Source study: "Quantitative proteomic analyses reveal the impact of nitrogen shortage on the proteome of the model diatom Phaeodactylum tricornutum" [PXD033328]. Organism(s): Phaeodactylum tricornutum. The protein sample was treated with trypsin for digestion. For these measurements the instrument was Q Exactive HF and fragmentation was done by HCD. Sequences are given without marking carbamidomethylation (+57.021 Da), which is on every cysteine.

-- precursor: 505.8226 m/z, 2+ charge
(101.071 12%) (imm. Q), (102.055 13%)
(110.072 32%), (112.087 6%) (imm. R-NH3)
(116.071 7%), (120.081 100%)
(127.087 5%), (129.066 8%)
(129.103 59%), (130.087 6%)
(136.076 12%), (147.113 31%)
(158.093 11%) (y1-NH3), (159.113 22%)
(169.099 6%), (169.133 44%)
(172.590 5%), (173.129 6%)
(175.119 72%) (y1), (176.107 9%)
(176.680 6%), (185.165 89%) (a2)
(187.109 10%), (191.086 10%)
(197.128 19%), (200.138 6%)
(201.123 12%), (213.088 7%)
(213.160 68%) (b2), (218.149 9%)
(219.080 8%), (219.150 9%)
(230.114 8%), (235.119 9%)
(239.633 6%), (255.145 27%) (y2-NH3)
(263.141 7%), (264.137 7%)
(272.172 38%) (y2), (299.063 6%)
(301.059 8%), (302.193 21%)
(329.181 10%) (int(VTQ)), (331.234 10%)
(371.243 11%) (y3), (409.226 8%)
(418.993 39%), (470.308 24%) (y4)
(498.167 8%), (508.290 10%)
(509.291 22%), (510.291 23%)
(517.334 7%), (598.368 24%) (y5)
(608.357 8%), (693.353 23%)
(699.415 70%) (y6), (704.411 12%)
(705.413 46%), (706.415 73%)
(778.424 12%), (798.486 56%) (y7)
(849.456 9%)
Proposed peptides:
1) VLVTQVVPR, probability 0.99
Calculated mass: 1009.6284 Da; Mass error: +2.2 ppm; Backbone bonds with an ion: 7 of 8; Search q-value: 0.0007; Source protein: Insulysin (PHATRDRAFT_18335, B7FT30); Residues: 944-952; Neutral mass: 1009.631 Da